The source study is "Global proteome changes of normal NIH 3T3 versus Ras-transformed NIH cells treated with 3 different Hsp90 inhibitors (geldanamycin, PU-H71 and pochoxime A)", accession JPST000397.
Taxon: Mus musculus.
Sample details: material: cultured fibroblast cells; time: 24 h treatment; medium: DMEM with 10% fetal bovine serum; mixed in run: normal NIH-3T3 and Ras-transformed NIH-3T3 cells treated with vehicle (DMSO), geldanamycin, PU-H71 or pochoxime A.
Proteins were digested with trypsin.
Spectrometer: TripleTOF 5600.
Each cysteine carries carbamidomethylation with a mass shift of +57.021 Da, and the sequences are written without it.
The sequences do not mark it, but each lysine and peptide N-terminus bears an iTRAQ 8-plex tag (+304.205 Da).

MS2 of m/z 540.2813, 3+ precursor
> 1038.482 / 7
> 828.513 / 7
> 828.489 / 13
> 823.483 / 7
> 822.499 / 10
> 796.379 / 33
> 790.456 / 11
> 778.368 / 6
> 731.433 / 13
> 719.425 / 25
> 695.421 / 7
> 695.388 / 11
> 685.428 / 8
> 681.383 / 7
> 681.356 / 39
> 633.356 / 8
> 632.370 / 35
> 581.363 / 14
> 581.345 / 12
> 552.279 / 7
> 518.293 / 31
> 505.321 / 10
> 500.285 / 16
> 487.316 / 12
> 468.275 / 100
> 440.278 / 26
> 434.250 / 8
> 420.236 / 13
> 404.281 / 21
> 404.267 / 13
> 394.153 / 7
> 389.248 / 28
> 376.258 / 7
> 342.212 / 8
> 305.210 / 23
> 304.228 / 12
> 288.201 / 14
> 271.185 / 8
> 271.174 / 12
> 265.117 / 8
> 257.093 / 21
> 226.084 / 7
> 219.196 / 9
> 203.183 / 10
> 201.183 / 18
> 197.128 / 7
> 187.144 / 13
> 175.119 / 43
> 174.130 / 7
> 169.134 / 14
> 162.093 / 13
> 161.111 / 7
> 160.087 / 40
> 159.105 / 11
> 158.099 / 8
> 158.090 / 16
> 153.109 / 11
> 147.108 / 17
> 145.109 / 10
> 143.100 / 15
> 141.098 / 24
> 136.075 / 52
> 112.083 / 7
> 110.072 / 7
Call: YLNQDYETLR (prob. 99%)
Elemental formula: C65[13C]7H111N18[15N]O23 | Calculated monoisotopic mass: 1617.8305 Da | Matched intensity: 44% | Bonds covered: 8 of 9 | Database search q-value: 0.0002 | Precursor neutral mass: 1617.822 Da
Identified fragments:
m/z 468.275: b1
m/z 136.075: Y immonium
m/z 175.119: y1
m/z 681.356: y5
m/z 796.379: y6
m/z 518.293: y4
m/z 389.248: y3
m/z 440.278: a1
m/z 305.210: intact tag
m/z 158.090: y1-NH3
m/z 500.285: y4-H2O
m/z 581.363: b2
m/z 288.201: y2
m/z 271.174: y2-NH3
m/z 1038.482: y8
m/z 778.368: y6-H2O